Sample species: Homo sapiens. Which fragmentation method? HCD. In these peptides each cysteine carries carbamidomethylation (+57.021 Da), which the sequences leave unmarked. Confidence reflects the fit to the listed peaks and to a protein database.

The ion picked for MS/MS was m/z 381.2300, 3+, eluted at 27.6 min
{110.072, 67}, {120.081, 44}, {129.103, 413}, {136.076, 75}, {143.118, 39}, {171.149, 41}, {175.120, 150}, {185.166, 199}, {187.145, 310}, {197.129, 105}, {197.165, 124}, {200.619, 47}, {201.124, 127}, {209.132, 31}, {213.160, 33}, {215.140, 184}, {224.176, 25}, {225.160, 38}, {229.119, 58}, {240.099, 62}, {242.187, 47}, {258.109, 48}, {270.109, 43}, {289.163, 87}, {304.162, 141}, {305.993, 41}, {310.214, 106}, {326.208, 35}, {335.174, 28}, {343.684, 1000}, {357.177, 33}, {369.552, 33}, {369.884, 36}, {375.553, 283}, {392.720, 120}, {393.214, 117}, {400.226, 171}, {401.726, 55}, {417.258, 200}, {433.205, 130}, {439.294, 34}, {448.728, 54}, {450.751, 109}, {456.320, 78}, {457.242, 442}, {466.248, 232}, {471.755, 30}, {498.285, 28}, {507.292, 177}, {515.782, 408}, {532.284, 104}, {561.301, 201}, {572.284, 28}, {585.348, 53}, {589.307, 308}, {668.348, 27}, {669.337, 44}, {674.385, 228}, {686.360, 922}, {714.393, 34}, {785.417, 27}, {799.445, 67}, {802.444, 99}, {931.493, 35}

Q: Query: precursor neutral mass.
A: Take the m/z, subtract 1.00728, multiply what remains by 3, and you get 1140.668 Da.

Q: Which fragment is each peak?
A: {"y1 +R": 175.120, "y2 +N": 289.163, "y3 +K": 417.258, "y3^2": 209.132, "y4 +D": 532.284, "y5 +G": 589.307, "y6 +P": 686.360, "y6^2": 343.684, "y7 +L": 799.445, "y7^2": 400.226, "y8^2 +T": 450.751, "y9^2 +L": 507.292, "b2 +KL": 242.187, "b4 +TL": 456.320, "y3-NH3^2": 200.619, "y5-NH3": 572.284, "y6-H2O": 668.348, "y6-NH3": 669.337, "y6-NH3^2": 335.174, "y9-H2O^2": 498.285, "b2-H2O": 224.176, "b2-NH3": 225.160, "b3-NH3": 326.208, "b4-NH3": 439.294, "p-NH3^3": 375.553, "LT-CO internal": 187.145, "LT-H2O internal": 197.129, "LT internal": 215.140, "PGD internal": 270.109}

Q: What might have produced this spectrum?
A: KLTLPGDKNR (prob. 0.99)

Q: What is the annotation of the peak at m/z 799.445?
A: m/z 799.445, ion y7, the last 7 residues (LPGDKNR), charge 1+.

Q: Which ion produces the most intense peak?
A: The ion y6^2 accounts for m/z 343.684: the last 6 residues (PGDKNR), charge 2+.

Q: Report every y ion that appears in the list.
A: y1, y2, y3, y4, y5, y6, y7, y8 and y9.

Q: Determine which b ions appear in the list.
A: b2 and b4.